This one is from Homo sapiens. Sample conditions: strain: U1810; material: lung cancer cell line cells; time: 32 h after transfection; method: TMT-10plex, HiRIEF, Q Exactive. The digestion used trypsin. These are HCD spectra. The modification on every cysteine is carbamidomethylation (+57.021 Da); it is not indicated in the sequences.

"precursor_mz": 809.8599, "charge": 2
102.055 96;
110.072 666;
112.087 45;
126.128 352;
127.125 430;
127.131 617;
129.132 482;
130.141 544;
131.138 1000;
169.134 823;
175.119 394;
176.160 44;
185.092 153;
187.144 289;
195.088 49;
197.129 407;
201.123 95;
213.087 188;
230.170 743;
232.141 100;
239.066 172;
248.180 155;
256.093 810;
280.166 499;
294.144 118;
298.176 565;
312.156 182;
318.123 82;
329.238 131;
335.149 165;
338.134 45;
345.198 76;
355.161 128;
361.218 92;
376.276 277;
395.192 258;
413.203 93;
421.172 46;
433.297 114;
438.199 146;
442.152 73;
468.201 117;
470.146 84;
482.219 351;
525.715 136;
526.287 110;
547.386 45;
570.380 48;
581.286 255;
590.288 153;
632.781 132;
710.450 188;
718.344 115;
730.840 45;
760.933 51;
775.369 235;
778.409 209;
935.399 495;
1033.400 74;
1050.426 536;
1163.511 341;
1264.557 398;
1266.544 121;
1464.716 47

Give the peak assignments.
175.119 = y1 +R, 335.149 = y2 +C, 482.219 = y3 +F, 581.286 = y4 +V, 718.344 = y5 +H, 775.369 = y6 +G, 935.399 = y7 +C, 468.201 = y7++, 1050.426 = y8 +D, 525.715 = y8++, 1163.511 = y9 +I, 1264.557 = y10 +T, 632.781 = y10++, 730.840 = y12++ +PV, 256.093 = b2 +[Carbamyl]-DP, 355.161 = b3 +V, 318.123 = y2-NH3, 1033.400 = y8-NH3, 438.199 = b4-H2O, 280.166 = internal PVT-H2O, 298.176 = internal PVT, 470.146 = internal DCGH, 526.287 = internal PVTID, 110.072 = imm H, 112.087 = imm R-NH3

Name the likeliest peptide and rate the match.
{"[Carbamyl]-DPVTIDCGHVFCR": "99%"}

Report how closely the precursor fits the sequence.
The calculated m/z comes out at 809.8587, for an error of +1.5 ppm.

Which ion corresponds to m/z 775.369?
The peak at m/z 775.369 belongs to y6, i.e. the last 6 residues (GHVFCR), charge 1+.